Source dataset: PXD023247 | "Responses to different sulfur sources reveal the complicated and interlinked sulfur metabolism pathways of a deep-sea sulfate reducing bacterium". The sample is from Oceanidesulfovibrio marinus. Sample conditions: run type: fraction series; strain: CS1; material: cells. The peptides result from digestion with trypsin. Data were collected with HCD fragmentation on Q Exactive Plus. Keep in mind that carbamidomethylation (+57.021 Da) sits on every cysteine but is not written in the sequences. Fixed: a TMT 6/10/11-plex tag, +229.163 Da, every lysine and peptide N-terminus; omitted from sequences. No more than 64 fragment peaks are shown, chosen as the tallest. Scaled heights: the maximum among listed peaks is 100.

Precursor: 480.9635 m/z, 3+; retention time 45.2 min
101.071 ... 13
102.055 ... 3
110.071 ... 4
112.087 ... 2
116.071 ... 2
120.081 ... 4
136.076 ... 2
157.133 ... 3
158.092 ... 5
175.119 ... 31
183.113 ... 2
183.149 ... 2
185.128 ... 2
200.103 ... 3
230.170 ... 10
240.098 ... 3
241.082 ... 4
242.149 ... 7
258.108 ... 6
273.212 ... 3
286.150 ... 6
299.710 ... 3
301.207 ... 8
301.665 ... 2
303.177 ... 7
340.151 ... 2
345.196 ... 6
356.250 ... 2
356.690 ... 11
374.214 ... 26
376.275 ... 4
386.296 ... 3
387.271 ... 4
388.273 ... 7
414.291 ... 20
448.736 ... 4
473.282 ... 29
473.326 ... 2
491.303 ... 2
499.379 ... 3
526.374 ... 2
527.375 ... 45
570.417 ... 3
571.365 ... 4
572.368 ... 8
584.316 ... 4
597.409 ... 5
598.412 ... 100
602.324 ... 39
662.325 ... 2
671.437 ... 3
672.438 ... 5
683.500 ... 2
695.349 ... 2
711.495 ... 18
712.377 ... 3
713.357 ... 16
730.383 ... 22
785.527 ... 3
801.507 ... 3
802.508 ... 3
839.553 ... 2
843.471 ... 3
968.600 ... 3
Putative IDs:
#1 ALLALQEVAQR (firm)
Mass error: +1.6 ppm
Intensity explained: 83%
Bond coverage: 10 of 10
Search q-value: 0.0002
Neutral mass: 1439.869 Da
Residues the ladder does not order: none
Fragment assignments: 101.071 [immonium Q], 102.055 [immonium E], 112.087 [immonium R-NH3], 157.133 [int. LA-CO], 158.092 [y1-NH3+], 175.119 [y1+], 185.128 [int. LA], 200.103 [int. AQ], 230.170 [whole tag], 240.098 [int. QE-H2O], 242.149 [int. LQ], 258.108 [int. QE], 273.212 [a1+], 286.150 [y2-NH3+], 301.207 [b1+], 301.665 [y5++], 303.177 [y2+], 356.690 [y6-H2O++], 374.214 [y3+], 386.296 [a2+], 414.291 [b2+], 473.282 [y4+], 499.379 [a3+], 527.375 [b3+], 570.417 [a4+], 584.316 [y5-H2O+], 598.412 [b4+], 602.324 [y5+], 683.500 [a5+], 711.495 [b5+], 712.377 [y6-H2O+], 713.357 [y6-NH3+], 730.383 [y6+], 839.553 [b6+], 843.471 [y7+], 968.600 [b7+]